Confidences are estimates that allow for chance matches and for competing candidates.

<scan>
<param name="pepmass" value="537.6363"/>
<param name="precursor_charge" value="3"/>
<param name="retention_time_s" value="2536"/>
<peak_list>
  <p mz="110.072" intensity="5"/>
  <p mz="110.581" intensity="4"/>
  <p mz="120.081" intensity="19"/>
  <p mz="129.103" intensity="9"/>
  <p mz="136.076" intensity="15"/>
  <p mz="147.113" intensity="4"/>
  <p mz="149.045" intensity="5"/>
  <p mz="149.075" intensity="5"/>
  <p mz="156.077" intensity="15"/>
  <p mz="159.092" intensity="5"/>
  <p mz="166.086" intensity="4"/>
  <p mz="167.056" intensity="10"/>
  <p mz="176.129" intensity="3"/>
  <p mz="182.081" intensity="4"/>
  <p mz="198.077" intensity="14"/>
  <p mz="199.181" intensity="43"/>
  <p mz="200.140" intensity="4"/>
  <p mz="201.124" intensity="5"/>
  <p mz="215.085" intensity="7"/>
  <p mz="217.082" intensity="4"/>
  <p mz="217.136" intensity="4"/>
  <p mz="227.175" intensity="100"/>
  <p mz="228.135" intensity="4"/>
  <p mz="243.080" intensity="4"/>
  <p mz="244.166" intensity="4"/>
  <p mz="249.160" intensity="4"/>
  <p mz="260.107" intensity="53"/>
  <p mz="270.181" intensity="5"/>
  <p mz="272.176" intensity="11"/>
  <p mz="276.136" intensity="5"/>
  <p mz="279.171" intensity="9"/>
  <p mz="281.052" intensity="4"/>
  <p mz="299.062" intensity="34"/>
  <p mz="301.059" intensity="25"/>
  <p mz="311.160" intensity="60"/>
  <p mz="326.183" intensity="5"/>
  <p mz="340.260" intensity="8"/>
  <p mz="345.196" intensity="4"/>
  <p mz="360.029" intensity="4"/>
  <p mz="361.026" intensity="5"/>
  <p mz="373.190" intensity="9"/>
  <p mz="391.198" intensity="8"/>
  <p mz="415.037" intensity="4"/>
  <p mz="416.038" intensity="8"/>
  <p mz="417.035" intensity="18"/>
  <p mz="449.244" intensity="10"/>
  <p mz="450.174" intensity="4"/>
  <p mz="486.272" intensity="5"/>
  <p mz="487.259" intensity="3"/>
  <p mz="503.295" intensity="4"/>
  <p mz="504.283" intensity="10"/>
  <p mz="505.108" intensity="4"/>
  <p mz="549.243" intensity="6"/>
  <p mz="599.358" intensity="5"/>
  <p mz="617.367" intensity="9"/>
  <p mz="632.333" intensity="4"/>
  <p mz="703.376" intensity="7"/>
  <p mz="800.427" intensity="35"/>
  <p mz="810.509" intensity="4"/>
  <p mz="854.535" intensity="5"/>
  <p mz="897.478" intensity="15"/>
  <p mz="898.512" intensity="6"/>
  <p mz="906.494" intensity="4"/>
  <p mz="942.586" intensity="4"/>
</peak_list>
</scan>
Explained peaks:
ion	m/z
Imm-Y	136.076
a2	200.140
b2	228.135
b3-H2O	373.190
b3	391.198
y8²⁺	449.244
b4-H2O	486.272
b4-NH3	487.259
y4	503.295
b4	504.283
b5-H2O	599.358
b5	617.367
y5	632.333
y6	703.376
y7	800.427
y8	897.478
Matches:
  QVYILPPPAEQLSR - 99%
Mods: none
Precursor error: +2.7 ppm
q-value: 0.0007
Specificity: one end was not made by the enzyme

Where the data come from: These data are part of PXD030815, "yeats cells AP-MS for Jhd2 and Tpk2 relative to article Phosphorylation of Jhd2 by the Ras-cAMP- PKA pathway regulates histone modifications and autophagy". Sample: Saccharomyces cerevisiae. Conditions of this sample: material: affinity-purified protein complexes from cell lysate; medium: YPD rich medium; time: grown to OD600 1.0; extract: anti-FLAG or IgG bead affinity purification, on-bead trypsin digest. The proteins underwent trypsin digestion. The fragmentation method was HCD, and the measurements were made on Q Exactive HF.